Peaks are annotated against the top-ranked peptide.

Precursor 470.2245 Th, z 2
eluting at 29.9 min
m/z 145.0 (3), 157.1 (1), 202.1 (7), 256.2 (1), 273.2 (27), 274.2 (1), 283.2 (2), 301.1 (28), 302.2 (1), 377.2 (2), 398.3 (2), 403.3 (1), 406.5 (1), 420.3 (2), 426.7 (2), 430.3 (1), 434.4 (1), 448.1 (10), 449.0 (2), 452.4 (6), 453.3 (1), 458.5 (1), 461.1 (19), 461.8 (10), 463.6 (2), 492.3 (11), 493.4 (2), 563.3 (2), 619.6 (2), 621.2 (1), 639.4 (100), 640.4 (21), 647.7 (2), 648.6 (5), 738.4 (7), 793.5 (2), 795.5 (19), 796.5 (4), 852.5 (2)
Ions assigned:
m/z 377.2: y3+
m/z 492.3: y4+
m/z 639.4: y5+
m/z 738.4: y6+
m/z 795.5: y7+
m/z 398.3: y7++
m/z 145.0: b2+
m/z 202.1: b3+
m/z 301.1: b4+
m/z 448.1: b5+
m/z 563.3: b6+
m/z 793.5: b8+
m/z 273.2: a4+
m/z 461.1: precursor-H2O++
m/z 449.0: b5+ isotope
m/z 493.4: y4+ isotope
m/z 640.4: y5+ isotope
m/z 796.5: y7+ isotope
Interpretation: SGGVFDTEK
Estimated probability: 0.99
PTMs: none
Mass error: -0.1 ppm
Explained intensity: 85%
Bond coverage: 6 of 8
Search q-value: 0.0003
Organism: Clostridioides difficile

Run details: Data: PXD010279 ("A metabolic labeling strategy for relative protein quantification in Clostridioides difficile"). organism=Clostridioides difficile 630. Sample conditions: strain: 630Δerm; material: cells; extract: cytosolic protein fraction; medium: brain heart infusion (BHI) complex medium; time: late exponential phase; internal standard: 15N-labelled cells grown on 15N-CDCM. The peptides come from proteins digested with trypsin. The mass spectrometer used was LTQ Orbitrap Velos, with CID as the fragmentation method. MS2 resolution: low (0.5 m/z tolerance).